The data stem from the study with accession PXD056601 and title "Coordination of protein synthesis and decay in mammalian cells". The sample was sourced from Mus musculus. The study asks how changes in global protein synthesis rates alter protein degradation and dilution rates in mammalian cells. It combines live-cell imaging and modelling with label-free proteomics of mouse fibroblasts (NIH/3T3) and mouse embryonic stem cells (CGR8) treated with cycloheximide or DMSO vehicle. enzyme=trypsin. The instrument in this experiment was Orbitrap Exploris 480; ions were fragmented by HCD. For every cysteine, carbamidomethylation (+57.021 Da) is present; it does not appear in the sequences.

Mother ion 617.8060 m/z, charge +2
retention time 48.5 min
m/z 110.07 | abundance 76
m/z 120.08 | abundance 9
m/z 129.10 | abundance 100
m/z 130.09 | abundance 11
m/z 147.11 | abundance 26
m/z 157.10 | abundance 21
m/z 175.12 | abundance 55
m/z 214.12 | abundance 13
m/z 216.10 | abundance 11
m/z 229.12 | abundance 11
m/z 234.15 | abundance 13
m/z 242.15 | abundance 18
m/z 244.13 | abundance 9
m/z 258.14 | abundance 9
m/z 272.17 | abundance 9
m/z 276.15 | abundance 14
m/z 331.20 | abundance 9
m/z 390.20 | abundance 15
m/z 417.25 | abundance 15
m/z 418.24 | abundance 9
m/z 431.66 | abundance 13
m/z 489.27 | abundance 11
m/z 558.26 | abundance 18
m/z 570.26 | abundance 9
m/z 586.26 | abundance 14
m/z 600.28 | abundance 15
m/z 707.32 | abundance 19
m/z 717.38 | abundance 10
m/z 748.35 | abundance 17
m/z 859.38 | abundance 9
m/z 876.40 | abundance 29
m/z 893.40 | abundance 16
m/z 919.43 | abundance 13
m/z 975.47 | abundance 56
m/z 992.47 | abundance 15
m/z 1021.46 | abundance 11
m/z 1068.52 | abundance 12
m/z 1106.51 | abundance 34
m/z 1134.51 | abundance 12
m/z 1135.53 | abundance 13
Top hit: KMVQESDLER
Conf.: 99%
Theoretical neutral mass: 1233.6023 Da
Precursor error: -4.0 ppm
Share of listed intensity explained: 27%
Bond coverage: 6 of 9
Source protein: Alpha-1,3/1,6-mannosyltransferase ALG2 (Alg2, Q9DBE8)
Location: 286-295
Taxon: Mus musculus
Neutral mass: 1233.597 Da
Order taken from the database: E5-D7, L8-E9
Ion assignments:
175.12: y1
417.25: y3
748.35: y6
876.40: y7
975.47: y8
1106.51: y9
859.38: y7-NH3
Likely interfering peptide: VGGTSDVEVNEK (2+), giving y1 147.11, b2 157.10, b3 214.12, y2 276.15, y3 390.20, y4 489.27, y6 717.38, y8 919.43